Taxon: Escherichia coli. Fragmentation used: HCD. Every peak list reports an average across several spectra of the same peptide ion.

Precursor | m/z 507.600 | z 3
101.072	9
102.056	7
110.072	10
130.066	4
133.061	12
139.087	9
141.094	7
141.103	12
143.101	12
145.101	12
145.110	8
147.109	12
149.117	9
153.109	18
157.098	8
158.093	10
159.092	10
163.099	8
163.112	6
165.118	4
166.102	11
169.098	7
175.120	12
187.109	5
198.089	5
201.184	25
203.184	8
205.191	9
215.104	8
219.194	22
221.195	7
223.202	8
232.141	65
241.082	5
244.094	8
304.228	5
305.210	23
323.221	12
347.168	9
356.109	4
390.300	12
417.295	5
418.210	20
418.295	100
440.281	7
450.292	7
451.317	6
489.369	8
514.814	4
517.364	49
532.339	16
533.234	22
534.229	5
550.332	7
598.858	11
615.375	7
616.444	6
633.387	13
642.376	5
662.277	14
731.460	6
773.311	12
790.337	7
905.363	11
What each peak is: 418.295 -> b1 | 232.141 -> y2 | 517.364 -> b2 | 305.210 -> cleaved tag | 533.234 -> y5 | 418.210 -> y4 | 662.277 -> y6 | 390.300 -> a1 | 175.120 -> y1 | 773.311 -> y7-NH3 | 905.363 -> y8 | 158.093 -> y1-NH3 | 347.168 -> y3 | 101.072 -> Q immonium | 215.104 -> internal-VD | 244.094 -> internal-DQ | 489.369 -> a2 | 790.337 -> y7 | 102.056 -> E immonium | 731.460 -> b4 | 616.444 -> b3 | 534.229 -> y5 M+1 | 187.109 -> internal-VD-CO
Best candidate: (+304.21)-LVVDQEDADGR (confidence 0.99)
Calculated mass: 1519.7785 Da; Share of listed intensity explained: 53%; Bond coverage: 10 of 10; Protein: Oxygen-insensitive NAD(P)H nitroreductase (nfsB, P38489); Organism: Escherichia coli; Order not fixed by the main ion series: none